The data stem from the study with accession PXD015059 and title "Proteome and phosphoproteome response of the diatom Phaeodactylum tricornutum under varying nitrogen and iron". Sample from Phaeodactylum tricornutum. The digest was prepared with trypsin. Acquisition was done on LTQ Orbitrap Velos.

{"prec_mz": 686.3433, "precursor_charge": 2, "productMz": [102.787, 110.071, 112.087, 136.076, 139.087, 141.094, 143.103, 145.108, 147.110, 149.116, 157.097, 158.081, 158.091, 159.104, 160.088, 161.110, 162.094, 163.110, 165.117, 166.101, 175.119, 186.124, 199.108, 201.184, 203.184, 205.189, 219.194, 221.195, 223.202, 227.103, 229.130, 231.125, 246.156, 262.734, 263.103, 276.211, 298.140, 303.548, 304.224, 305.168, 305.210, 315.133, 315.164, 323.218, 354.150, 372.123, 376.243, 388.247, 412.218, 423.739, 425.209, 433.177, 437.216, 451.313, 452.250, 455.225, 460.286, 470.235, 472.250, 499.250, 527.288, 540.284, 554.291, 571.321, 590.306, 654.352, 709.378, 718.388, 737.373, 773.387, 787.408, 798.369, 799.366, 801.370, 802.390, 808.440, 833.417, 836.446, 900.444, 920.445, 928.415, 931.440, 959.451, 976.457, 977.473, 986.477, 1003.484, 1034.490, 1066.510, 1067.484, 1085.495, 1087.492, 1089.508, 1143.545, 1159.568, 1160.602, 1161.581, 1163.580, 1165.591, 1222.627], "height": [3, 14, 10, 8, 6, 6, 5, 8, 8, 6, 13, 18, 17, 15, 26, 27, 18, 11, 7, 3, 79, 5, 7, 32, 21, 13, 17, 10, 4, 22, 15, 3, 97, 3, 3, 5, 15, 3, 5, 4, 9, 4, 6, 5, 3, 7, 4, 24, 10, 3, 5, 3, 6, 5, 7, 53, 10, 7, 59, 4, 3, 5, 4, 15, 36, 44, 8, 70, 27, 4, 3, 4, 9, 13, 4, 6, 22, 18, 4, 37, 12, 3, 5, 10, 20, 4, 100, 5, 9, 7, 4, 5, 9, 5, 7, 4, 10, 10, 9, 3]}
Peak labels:
175.119  y1+
246.156  y2+
472.250  y4+
571.321  y5+
718.388  y6+
833.417  y7+
920.445  y8+
452.250  b1+
801.370  b4+
900.444  b5+
158.091  y1-NH3+
229.130  y2-NH3+
455.225  y4-NH3+
554.291  y5-NH3+
590.306  b3-CH4SO+
737.373  b4-CH4SO+
836.446  b5-CH4SO+
654.352  prec-CH4SO++
298.140  int. PEA
112.087  R-NH3 immonium
305.210  intact tag
Matches:
  [iTRAQ8plex]-M[Oxidation]SDFVPEAR, 0.99
Precursor mass error: -6.3 ppm; Bonds covered: 7 of 8; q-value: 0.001; Organism: Phaeodactylum tricornutum; Precursor neutral mass: 1370.672 Da; Residues the ladder does not order: P6-E7